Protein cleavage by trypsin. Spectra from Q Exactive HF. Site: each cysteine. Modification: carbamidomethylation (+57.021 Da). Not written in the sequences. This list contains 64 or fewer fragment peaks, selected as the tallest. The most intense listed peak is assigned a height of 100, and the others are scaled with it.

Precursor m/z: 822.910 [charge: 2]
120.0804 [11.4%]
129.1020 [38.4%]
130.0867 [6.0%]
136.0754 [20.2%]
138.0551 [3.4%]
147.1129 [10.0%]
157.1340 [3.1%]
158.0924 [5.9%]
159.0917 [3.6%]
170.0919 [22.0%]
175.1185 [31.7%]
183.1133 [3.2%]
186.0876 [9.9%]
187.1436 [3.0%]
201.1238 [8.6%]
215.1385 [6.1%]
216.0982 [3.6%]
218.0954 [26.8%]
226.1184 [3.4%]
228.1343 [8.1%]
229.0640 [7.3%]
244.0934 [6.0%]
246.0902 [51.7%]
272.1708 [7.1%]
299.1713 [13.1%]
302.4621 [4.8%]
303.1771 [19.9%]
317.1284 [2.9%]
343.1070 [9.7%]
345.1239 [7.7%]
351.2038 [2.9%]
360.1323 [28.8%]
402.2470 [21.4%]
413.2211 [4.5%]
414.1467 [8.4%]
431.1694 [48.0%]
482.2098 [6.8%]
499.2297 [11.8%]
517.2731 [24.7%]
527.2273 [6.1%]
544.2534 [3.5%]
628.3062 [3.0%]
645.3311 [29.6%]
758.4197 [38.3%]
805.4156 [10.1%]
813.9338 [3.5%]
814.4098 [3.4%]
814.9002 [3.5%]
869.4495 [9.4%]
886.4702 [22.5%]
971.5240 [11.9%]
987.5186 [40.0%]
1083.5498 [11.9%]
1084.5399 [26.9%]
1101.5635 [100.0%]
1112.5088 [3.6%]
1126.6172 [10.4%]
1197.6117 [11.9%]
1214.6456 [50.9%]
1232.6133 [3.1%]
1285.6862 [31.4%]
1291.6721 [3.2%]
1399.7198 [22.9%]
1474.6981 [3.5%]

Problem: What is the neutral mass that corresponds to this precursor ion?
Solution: (m/z − 1.00728) × 2 = 1643.805 Da.

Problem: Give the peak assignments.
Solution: 1101.5635 y9, 246.0902 b2, 1214.6456 y10, 431.1694 b4, 987.5186 y8, 758.4197 y6, 175.1185 y1, 1285.6862 y11, 645.3311 y5, 360.1323 b3, 1084.5399 y9-NH3, 218.0954 a2, 517.2731 y4, 1399.7198 y12, 886.4702 y7, 402.2470 y3, 303.1771 y2, 299.1713 internal-NAL, 1083.5498 y9-H2O, 1197.6117 y10-NH3, 186.0876 internal-NA, 343.1070 b3-NH3, 869.4495 y7-NH3, 414.1467 b4-NH3, 228.1343 internal-LN, 229.0640 b2-NH3, 527.2273 b5-NH3, 244.0934 internal-QD, 158.0924 y1-NH3, 216.0982 internal-NT, 544.2534 b5, 628.3062 y5-NH3, 317.1284 internal-MNA

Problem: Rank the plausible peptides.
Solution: NMNALNTQLQDVQR [99%]